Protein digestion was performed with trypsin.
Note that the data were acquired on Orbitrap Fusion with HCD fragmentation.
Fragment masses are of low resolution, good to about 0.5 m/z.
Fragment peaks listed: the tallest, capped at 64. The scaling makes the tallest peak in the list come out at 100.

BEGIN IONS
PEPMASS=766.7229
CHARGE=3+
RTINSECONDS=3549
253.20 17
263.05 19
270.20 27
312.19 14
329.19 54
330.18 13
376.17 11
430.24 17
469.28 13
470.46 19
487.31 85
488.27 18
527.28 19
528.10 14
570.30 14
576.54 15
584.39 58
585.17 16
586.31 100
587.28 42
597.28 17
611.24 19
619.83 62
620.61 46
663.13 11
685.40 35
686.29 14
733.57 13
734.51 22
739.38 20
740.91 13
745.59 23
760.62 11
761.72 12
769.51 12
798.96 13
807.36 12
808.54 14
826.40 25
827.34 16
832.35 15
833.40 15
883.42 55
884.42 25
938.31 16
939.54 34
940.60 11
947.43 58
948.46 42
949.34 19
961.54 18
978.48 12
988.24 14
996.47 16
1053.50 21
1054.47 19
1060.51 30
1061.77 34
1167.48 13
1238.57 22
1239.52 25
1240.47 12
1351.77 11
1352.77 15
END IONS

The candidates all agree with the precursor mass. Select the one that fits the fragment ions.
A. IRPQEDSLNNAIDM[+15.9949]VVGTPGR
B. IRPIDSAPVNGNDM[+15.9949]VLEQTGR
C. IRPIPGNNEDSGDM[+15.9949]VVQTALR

A fits best. Matched b and y ion counts: 23 for A, 3 for B and 2 for C.

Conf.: confident, 99%
Fragment ions:
  586.31 y6+
  487.31 y5+
  619.83 b11++
  947.43 y9+
  584.39 b10++
  329.19 y3+
  587.28 y6+ iso1
  948.46 y9+ iso1
  685.40 y7+
  939.54 b8+
  1060.51 y10+
  270.20 b2+
  826.40 b7+
  1238.57 b11+
  1053.50 b9+
  739.38 b6+
  527.28 b9++
  470.46 b8++
  488.27 y5+ iso1
  430.24 y4+
  253.20 b2-NH3+
  827.34 b7+ iso1
  832.35 y8+
  686.29 y7+ iso1
  312.19 y3-NH3+
  1167.48 b10+
  469.28 y5-H2O+
  807.36 b14++
  940.60 b8+ iso1
  1351.77 b12+